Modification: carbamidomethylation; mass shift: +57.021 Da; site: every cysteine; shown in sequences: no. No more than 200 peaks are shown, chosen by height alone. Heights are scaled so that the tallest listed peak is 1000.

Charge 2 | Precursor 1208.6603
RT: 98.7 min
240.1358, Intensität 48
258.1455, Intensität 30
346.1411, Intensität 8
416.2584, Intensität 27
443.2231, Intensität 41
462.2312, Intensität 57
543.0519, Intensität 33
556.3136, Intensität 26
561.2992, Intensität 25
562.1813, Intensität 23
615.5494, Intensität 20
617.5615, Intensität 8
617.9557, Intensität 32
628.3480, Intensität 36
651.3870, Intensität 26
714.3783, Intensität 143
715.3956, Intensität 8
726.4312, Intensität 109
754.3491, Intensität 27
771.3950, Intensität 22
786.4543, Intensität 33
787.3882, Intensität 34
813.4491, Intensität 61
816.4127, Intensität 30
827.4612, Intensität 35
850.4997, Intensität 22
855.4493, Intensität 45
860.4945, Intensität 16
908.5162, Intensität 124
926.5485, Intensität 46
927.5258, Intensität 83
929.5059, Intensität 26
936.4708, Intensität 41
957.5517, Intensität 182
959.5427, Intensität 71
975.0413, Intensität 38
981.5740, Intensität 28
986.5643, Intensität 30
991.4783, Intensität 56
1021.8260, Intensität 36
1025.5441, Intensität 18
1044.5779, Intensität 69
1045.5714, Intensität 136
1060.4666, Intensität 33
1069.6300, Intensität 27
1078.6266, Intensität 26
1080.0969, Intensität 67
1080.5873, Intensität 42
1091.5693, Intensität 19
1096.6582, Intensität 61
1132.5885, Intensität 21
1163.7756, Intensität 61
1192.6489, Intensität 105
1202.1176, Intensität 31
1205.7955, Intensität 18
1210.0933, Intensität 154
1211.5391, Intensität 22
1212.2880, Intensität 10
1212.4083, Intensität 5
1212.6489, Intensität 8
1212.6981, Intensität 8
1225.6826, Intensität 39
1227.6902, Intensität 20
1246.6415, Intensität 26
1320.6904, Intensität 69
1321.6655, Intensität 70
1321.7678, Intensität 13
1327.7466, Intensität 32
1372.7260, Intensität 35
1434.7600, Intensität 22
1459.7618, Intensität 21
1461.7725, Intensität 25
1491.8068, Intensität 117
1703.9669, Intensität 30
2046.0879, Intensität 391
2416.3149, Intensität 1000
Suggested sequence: ASVLPM(+15.99)VVLGLEFSPPVTFQLR, probability 99%
Mods: oxidation on M6
Chemical formula: C113H182N26O30S
Monoisotopic mass: 2415.3236 Da
Precursor error: -7.3 ppm
Intensity explained: 54%
Cleavages seen: 12 of 21
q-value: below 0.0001
Protein match: Nucleoplasmin-2 (NPM2, D2DSG3)
Location: 85-106
Species: Bos taurus
Stretches of unproven order: A1-V3, M6-V7, G10-L11, P16-F19, Q20-R22
Labelled peaks: y3+ 416.26, y7+ 860.49, y8+ 957.55, y9+ 1044.58, y11+ 1320.69, y17++ 975.04, y18+ 2046.09, y19++ 1080.10, b3+ 258.15, b7+ 714.38, b8+ 813.45, b9+ 926.55, b11+ 1096.66, b12+ 1225.68, b13+ 1372.73, b14+ 1459.76, b3-H2O+ 240.14, b9-H2O+ 908.52, b11-H2O+ 1078.63, precursor+ 2416.31, int(PM(+15.99)VVL) 556.31

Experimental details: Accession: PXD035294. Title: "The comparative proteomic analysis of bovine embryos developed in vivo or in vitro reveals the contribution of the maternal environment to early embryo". Source organism: Bos taurus. Sample details: material: pool of 4 embryos; time: 4-6 cell stage. Digestion protease: trypsin. Instrument: timsTOF.